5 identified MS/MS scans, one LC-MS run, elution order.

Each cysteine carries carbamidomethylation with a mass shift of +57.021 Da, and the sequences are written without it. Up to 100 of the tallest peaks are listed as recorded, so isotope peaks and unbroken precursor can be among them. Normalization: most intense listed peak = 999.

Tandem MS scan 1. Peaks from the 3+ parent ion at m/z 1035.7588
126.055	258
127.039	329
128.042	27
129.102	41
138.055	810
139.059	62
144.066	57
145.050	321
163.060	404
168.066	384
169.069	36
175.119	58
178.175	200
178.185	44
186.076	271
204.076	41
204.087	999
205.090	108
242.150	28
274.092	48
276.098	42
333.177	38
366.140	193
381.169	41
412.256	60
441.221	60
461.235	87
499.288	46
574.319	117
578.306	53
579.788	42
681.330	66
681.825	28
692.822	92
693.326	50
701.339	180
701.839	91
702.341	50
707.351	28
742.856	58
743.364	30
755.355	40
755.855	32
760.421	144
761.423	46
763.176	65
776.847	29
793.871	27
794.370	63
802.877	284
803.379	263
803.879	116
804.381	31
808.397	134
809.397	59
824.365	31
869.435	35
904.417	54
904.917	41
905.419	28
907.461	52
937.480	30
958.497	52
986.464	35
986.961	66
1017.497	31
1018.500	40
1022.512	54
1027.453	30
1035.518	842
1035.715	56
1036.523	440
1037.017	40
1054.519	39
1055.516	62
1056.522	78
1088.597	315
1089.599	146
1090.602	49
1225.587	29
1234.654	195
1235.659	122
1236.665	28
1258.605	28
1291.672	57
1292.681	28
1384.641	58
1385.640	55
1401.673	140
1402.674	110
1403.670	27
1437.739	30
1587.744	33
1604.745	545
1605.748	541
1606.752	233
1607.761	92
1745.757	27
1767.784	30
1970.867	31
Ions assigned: HexNAc oxonium (204.087); HexNAc fragment oxonium (138.055); Y1 (1604.745); Y1 M+1 (1605.748); HexNAc-2H2O oxonium (168.066); Y1++ (802.877); HexNAc-H2O oxonium (186.076); Y1++ M+1 (803.379); Y1 M+2 (1606.752); HexHexNAc oxonium (366.140); Y0++ (701.339); Y0 (1401.673); y(6) (808.397); Y1++ M+2 (803.879); Y0 M+1 (1402.674); HexNAc oxonium M+1 (205.090); Y1 M+3 (1607.761); Y0++ M+1 (701.839); HexNAc fragment oxonium M+1 (139.059); y(6) M+1 (809.397); y(1) (175.119); HexNAc fragment oxonium (144.066); Y2++ (904.417); y(4) (578.306); y(7) (907.461); Y0++ M+2 (702.341); y(9)++ (579.788); Y2++ M+1 (904.917); b(3) (381.169); HexNAc-2H2O oxonium M+1 (169.069); Y1++ M+3 (804.381); b(7) (824.365); Y2++ M+2 (905.419); y(5) (707.351); Y0 M+2 (1403.670)
Proposed sequence: WGHNVTEFQQR with an N-glycan of about 1703 Da, composition not settled, taking the precursor as the M+1 isotope peak
P(correct): 0.90

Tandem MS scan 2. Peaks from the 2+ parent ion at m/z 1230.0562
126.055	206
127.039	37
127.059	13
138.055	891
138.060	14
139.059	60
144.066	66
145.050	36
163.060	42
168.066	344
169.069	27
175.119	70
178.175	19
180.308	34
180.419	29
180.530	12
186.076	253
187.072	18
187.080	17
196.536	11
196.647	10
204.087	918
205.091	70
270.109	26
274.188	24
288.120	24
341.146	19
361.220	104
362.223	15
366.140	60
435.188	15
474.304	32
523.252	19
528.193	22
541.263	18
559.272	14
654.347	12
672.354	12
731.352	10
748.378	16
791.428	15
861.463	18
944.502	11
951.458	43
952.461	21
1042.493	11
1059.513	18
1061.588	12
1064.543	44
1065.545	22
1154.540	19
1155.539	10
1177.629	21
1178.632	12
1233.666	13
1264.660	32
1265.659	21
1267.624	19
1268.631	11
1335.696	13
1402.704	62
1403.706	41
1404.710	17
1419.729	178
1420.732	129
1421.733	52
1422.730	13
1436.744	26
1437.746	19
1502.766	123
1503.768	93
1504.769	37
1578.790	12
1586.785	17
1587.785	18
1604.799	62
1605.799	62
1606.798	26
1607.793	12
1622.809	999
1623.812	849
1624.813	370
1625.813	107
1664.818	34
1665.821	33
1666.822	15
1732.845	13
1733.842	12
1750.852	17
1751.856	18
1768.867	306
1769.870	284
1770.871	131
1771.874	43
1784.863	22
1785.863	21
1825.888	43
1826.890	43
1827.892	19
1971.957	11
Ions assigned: Y1 (1622.809); HexNAc oxonium (204.087); HexNAc fragment oxonium (138.055); Y1 M+1 (1623.812); Y1 M+2 (1624.813); HexNAc-2H2O oxonium (168.066); Y1+Fuc (1768.867); Y1+Fuc M+1 (1769.870); HexNAc-H2O oxonium (186.076); Y0 (1419.729); Y1+Fuc M+2 (1770.871); Y0 M+1 (1420.732); Y1 M+3 (1625.813); y(3) (361.220); HexNAc oxonium M+1 (205.091); y(1) (175.119); HexNAc fragment oxonium (144.066); HexHexNAc oxonium (366.140); HexNAc fragment oxonium M+1 (139.059); Y0 M+2 (1421.733); Y2 (1825.888); Y2 M+1 (1826.890); Y1+Fuc M+3 (1771.874); y(4) (474.304); HexNAc-2H2O oxonium M+1 (169.069); b(3)-H2O (270.109); y(2) (274.188); b(3) (288.120); Hex2HexNAc oxonium (528.193); b(4)-H2O (341.146); Y2 M+2 (1827.892); b(10) (1059.513); b(2) (187.072); y(7) (861.463); b(6)-H2O (541.263); HexNAc-H2O oxonium M+1 (187.080); y(6) (748.378); y(3) M+1 (362.223); b(6) (559.272); y(11) (1233.666); Y0 M+3 (1422.730); y(9) (1061.588); b(7)-H2O (654.347); b(7) (672.354); b(10)-NH3 (1042.493); Y2+Fuc (1971.957); y(6)-NH3 (731.352)
Proposed sequence: GETASLLCN(HexNAc2Hex3Fuc1)ISVR picked at isotope +1
P(correct): 0.90
Modifications: an N-glycan of composition HexNAc2Hex3Fuc1 on N9 | Chemical formula: C98H168N20O50S | Explained intensity: 81%

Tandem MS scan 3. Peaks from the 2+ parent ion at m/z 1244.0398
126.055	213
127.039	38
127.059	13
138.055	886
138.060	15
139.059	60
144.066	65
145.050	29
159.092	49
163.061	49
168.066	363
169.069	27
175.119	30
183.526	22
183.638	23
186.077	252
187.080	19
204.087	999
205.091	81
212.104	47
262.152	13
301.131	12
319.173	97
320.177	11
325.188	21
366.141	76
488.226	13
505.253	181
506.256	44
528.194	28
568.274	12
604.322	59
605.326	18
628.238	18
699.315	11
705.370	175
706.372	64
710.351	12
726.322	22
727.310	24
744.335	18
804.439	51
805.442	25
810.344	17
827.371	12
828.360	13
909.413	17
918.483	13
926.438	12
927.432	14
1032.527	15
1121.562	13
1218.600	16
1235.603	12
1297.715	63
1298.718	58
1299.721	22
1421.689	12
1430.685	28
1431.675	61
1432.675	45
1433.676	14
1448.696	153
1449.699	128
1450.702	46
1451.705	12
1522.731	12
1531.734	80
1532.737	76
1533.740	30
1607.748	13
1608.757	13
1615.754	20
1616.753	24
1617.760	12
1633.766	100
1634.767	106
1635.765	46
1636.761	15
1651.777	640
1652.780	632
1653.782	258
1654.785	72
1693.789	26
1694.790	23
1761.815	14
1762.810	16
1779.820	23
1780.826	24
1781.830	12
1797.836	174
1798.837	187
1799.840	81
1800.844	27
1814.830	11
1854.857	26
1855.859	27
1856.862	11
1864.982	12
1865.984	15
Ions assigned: HexNAc oxonium (204.087); HexNAc fragment oxonium (138.055); Y1 (1651.777); Y1 M+1 (1652.780); HexNAc-2H2O oxonium (168.066); Y1 M+2 (1653.782); HexNAc-H2O oxonium (186.077); Y1+Fuc M+1 (1798.837); y(4) (505.253); y(6) (705.370); Y1+Fuc (1797.836); Y0 (1448.696); Y0 M+1 (1449.699); y(3) (319.173); Y1+Fuc M+2 (1799.840); HexNAc oxonium M+1 (205.091); HexHexNAc oxonium (366.141); Y1 M+3 (1654.785); HexNAc fragment oxonium (144.066); y(6) M+1 (706.372); HexNAc fragment oxonium M+1 (139.059); y(5) (604.322); y(7) (804.439); imm W (159.092); Y0 M+2 (1450.702); y(4) M+1 (506.256); y(1) (175.119); Hex2HexNAc oxonium (528.194); Y2 M+1 (1855.859); Y1+Fuc M+3 (1800.844); HexNAc-2H2O oxonium M+1 (169.069); Y2 (1854.857); y(7) M+1 (805.442); b(6)-NH3 (727.310); b(6)-H2O (726.322); HexNAc-H2O oxonium M+1 (187.080); y(5) M+1 (605.326); b(6) (744.335); b(5)-NH3 (628.238); y(10) (1218.600); y(9) (1032.527); b(8)-NH3 (927.432); y(8) (918.483); b(7)-NH3 (828.360); y(2) (262.152); y(4)-NH3 (488.226); int WN (301.131); b(7)-H2O (827.371); b(8)-H2O (926.438); Y0 M+3 (1451.705); y(3) M+1 (320.177); Y2 M+2 (1856.862)
Proposed sequence: ETWNN(HexNAc2Hex3Fuc1)VTVWGSR
P(correct): 0.90
Modifications: an N-glycan of composition HexNAc2Hex3Fuc1 on N5 | Chemical formula: C104H159N21O49 | Explained intensity: 80%

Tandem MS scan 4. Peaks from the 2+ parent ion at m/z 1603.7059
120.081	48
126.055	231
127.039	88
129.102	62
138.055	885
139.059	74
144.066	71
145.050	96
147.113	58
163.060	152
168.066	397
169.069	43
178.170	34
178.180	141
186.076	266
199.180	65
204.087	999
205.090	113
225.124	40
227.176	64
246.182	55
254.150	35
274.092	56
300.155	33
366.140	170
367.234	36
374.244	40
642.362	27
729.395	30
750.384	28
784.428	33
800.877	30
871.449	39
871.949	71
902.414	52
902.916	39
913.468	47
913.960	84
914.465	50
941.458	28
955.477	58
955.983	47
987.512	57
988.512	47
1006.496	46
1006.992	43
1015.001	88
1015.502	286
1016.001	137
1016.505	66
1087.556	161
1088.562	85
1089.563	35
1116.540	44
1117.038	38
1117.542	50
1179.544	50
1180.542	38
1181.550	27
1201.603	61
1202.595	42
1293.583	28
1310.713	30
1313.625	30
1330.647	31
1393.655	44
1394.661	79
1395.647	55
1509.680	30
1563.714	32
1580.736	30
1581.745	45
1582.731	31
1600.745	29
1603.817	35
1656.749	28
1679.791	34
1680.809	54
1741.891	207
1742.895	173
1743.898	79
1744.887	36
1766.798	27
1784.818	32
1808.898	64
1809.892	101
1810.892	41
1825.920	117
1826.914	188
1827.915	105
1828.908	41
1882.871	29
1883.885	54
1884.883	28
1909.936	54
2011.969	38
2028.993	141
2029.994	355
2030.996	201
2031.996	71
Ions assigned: HexNAc oxonium (204.087); HexNAc fragment oxonium (138.055); HexNAc-2H2O oxonium (168.066); HexNAc-H2O oxonium (186.076); Y0 M+1 (1826.914); HexHexNAc oxonium (366.140); Y1 (2028.993); Y0 (1825.920); HexNAc oxonium M+1 (205.090); Y0 M+2 (1827.915); Y1++ (1015.001); b(11) (1394.661); HexNAc fragment oxonium M+1 (139.059); HexNAc fragment oxonium (144.066); a(2) (199.180); b(2) (227.176); y(1)-H2O (129.102); y(1) (147.113); y(2) (246.182); b(9) (1179.544); y(8) M+1 (914.465); Y2++ M+2 (1117.542); imm F (120.081); y(8) (913.468); y(13)-H2O (1581.745); Y2++ (1116.540); HexNAc-2H2O oxonium M+1 (169.069); Y0 M+3 (1828.908); b(3) (374.244); b(9) M+1 (1180.542); Y2++ M+1 (1117.038); b(14) (1679.791); y(7) (784.428); b(13)-NH3 (1563.714); b(13) (1580.736); b(10) (1293.583); b(6) (750.384); b(9) M+2 (1181.550)
Proposed sequence: LLFFDNYEHNTSVVK plus an N-glycan near 1378 Da; its composition is open, taking the precursor as the M+2 isotope peak
P(correct): 0.90

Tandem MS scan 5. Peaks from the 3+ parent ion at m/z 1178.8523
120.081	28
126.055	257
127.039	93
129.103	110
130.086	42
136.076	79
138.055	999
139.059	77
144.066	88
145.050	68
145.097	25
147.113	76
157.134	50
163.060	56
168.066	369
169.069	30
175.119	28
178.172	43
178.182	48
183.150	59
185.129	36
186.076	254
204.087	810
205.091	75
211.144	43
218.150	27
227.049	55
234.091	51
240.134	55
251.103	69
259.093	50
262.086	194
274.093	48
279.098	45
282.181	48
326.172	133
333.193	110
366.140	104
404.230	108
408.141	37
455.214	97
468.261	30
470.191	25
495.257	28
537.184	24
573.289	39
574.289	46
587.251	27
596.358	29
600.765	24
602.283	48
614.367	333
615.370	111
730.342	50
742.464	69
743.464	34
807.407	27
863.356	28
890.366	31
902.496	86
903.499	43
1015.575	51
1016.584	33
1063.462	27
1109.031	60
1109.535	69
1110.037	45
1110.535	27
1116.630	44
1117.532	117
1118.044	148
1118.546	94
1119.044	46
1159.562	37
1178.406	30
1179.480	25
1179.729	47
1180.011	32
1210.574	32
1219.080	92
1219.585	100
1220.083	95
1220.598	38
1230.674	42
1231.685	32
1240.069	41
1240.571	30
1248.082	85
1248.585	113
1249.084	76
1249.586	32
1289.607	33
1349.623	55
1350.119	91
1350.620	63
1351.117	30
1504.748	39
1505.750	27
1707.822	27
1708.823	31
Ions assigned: HexNAc fragment oxonium (138.055); HexNAc oxonium (204.087); HexNAc-2H2O oxonium (168.066); y(5) (614.367); HexNAc-H2O oxonium (186.076); b(2) (262.086); int PLD (326.172); Y0++ M+1 (1248.585); y(5) M+1 (615.370); y(2) (333.193); y(1)-H2O (129.103); y(3) (404.230); HexHexNAc oxonium (366.140); int PLDE (455.214); Y1++ M+1 (1350.119); HexNAc fragment oxonium (144.066); y(7) (902.496); Y0++ (1248.082); HexNAc fragment oxonium M+1 (139.059); y(1) (147.113); Y0++ M+2 (1249.084); HexNAc oxonium M+1 (205.091); y(6) (742.464); y(18)-NH3++ M+1 (1109.535); Y1++ M+2 (1350.620); y(18)-NH3++ (1109.031); int PL-CO (183.150); Y1++ (1349.623); y(8) (1015.575); a(2) (234.091); int LA-CO (157.134); int PLDEFQ (730.342); int PLA (282.181); int PLDEF (602.283); y(18)-NH3++ M+2 (1110.037); y(9) (1116.630); int PL (211.144); y(7) M+1 (903.499); y(1)-NH3 (130.086); y(10) (1230.674); y(12) (1504.748); int LA (185.129); y(6) M+1 (743.464); y(8) M+1 (1016.584); y(10) M+1 (1231.685); Y0++ M+3 (1249.586); int PLAW (468.261); Y1++ M+3 (1351.117); HexNAc-2H2O oxonium M+1 (169.069); b(7) (863.356); imm F (120.081); y(18)-NH3++ M+3 (1110.535); y(12) M+1 (1505.750); b(5) (587.251)
Proposed sequence: TCPLDEFQCNNTLCKPLAWK, glycosylated (about 1038 Da of glycan, composition uncertain), taking the precursor as the M+1 isotope peak
P(correct): 0.90

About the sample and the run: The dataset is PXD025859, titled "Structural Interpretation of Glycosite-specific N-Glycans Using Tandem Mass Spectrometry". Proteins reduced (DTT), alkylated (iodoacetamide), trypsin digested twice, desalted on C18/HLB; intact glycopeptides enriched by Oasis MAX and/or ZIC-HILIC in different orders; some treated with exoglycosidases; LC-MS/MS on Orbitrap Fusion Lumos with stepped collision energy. Conditions of this sample: organism: Mus musculus; material: brain; treatment: hexosaminidase. The proteins had been digested by trypsin. Recorded with HCD fragmentation (instrument: Orbitrap Fusion Lumos).